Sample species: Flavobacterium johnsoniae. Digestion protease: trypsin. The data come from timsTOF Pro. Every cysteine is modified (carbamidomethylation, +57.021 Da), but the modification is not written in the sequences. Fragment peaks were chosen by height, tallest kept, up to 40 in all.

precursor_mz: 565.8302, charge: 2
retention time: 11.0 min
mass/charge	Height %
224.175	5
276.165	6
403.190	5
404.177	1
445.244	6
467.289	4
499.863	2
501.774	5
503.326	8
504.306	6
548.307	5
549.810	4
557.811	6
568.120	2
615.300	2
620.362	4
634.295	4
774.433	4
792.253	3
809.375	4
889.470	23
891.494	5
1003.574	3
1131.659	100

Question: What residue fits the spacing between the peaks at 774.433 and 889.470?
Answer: They sit 115.037 apart, and that matches aspartate (D) (residue mass 115.027).

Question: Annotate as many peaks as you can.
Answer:
- y2, 276.165
- y4, 503.326
- y7, 774.433
- y8, 889.470
- y8^2+, 445.244
- y9^2+, 501.774
- b2-18, 224.175

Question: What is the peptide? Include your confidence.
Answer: KIDGVDKVTR
Probability: 0.99

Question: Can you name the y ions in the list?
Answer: y2, y4, y7, y8 and y9.